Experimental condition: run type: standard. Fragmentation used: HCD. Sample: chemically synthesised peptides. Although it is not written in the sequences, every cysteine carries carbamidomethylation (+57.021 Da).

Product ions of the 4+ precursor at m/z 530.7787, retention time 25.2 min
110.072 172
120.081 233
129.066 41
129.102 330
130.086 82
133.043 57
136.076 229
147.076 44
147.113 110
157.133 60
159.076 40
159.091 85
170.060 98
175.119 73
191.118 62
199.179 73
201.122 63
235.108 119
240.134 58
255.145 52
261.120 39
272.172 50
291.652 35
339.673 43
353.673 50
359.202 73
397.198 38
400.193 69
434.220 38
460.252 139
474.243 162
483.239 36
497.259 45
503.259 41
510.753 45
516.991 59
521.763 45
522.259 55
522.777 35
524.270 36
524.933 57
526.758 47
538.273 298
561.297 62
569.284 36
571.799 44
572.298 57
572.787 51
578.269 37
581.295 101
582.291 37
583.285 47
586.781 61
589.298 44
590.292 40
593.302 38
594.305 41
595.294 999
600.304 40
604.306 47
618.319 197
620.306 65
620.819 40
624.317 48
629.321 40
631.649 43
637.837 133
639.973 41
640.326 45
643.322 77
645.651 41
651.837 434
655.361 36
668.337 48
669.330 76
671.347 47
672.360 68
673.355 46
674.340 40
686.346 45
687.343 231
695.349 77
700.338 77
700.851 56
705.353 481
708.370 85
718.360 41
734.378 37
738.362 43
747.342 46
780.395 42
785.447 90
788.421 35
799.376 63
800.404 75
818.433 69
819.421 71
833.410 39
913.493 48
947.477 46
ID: NPRNSHLQQNLLSGTTSPR
Match probability: 0.99
Other contenders: none found
Chemical formula: C87H146N32O30
Calculated monoisotopic mass: 2119.0883 Da
Intensity explained: 47%
Bonds covered: 14 of 18
Observed mass: 2119.086 Da
Fragment annotation: 110.072: imm H; 159.076: int(GT); 175.119: y1; 201.122: int(LS); 255.145: y2-NH3; 272.172: y2; 353.673: b6++; 359.202: y3; 397.198: b10+++; 460.252: y4; 474.243: b8++; 538.273: b9++; 561.297: y5; 569.284: b5; 586.781: b10-NH3++; 595.294: b10++; 600.304: y6-H2O; 618.319: y6; 643.322: b11-NH3++; 651.837: b11++; 687.343: y7-H2O; 705.353: y7; 708.370: b12++; 780.395: b14++; 818.433: y8; 819.421: b7; 947.477: b8